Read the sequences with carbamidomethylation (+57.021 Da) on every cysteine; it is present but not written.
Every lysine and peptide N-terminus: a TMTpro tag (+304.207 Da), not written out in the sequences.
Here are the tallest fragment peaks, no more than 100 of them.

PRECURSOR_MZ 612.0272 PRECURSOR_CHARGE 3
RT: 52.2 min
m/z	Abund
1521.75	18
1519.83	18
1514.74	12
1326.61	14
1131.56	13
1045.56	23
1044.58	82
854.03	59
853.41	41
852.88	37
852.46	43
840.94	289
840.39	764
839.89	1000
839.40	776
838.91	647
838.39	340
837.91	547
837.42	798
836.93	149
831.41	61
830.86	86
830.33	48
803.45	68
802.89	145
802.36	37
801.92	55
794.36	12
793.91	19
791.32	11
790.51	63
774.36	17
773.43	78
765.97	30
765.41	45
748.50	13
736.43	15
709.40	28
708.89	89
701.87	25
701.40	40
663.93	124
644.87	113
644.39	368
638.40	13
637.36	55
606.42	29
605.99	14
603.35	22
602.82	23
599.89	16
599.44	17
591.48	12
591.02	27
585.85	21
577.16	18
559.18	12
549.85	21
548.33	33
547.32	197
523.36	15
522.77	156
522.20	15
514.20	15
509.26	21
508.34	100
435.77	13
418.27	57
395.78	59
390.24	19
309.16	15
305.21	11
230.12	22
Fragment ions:
508.34,y2 +GK
637.36,y3 +E
1044.58,y7
522.77,y7^2+
644.39,y9^2+ +SR
708.89,y10^2+ +E
418.27,b1 +L
547.32,b2 +E
790.51,b4 +SR
395.78,b4^2+
549.85,b7^2+ +PPN
663.93,b9^2+ +VE
773.43,b4-NH3
606.42,a3
509.26,y2 isotope
548.33,b2 isotope
638.40,y3 isotope
774.36,b4-NH3 isotope
791.32,b4 isotope
1045.56,y7 isotope
Peptide call: LESRPPNVEGK [fairly confident, 90%]
Mods: only the fixed ones
Chemical formula: C68[13C]14H138N18[15N]4O24
Calculated monoisotopic mass: 1833.0605 Da
Mass error: -0.4 ppm
Matched intensity: 19%
Cleavages seen: 6 of 10
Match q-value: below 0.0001
Precursor neutral mass: 1833.060 Da

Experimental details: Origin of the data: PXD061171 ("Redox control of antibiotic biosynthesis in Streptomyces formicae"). Sample origin: Streptomyces formicae. Sample details: material: whole-cell biomass; medium: SFM agar; time: 5 days growth. The enzyme used for digestion was trypsin. The instrument was Orbitrap Eclipse, and the fragmentation method was CID. Fragment masses are of low resolution, good to about 0.5 m/z.